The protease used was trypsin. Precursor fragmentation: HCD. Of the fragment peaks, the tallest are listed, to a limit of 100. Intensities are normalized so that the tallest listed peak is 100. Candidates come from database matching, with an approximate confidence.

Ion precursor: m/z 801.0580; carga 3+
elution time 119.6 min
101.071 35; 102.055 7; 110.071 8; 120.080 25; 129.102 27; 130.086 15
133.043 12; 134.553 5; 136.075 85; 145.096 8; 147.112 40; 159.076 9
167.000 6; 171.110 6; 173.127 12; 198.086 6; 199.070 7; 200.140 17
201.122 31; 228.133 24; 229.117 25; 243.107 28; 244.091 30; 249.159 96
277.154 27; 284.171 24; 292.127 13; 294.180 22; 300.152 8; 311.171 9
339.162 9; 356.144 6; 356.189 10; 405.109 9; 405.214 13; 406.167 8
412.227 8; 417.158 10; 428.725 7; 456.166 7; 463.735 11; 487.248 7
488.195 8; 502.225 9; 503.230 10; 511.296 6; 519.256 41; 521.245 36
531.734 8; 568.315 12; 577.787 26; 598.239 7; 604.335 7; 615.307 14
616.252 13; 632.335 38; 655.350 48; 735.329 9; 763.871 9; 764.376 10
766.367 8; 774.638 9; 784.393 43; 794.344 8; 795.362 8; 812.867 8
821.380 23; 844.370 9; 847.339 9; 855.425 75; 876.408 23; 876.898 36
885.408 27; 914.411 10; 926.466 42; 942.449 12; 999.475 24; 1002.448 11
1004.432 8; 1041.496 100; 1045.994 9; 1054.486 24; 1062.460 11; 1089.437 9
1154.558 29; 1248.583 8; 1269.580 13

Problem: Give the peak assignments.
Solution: y1 at 147.112; y2 at 284.171; y3 at 412.227; y4 at 511.296; y5 at 568.315; y6 at 655.350; y7 at 784.393; y8 at 855.425; y9 at 926.466; y9++ at 463.735; y10 at 1041.496; y10++ at 521.245; y11 at 1154.558; y11++ at 577.787; y12 at 1269.580; y15++ at 763.871; y16++ at 821.380; y17++ at 885.408; b2 at 277.154; b3 at 405.214; b4 at 519.256; b5 at 632.335; y1-H2O at 129.102; y1-NH3 at 130.086; y7-H2O at 766.367; y16-NH3++ at 812.867; y17-H2O++ at 876.408; y17-NH3++ at 876.898; y20-NH3++ at 1054.486; b4-NH3 at 502.225; b5-NH3 at 615.307; b9-NH3 at 1002.448; a2 at 249.159; internal SL-CO at 173.127; internal NI-CO at 200.140; internal SL at 201.122; internal NI at 228.133; internal LD at 229.117; internal QN at 243.107; internal QD at 244.091; internal YQ at 292.127; internal LN[Deamidated]A at 300.152; internal QNI at 356.189; internal YQN at 406.167; imm Q at 101.071; imm E at 102.055; imm H at 110.071; imm Y at 136.075; y15++ isotope at 764.376

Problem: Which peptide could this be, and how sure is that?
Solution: IYQNIQDGSLDLN[Deamidated]AAESGVQHK - very strong, 99%

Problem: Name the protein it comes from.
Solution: Ras-related protein Rab-14 (RAB14, P61106), residues 172 to 193.

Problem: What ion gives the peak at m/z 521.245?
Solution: The identity of the m/z 521.245 peak is y10++: the last 10 residues (NAAESGVQHK), charge 2+.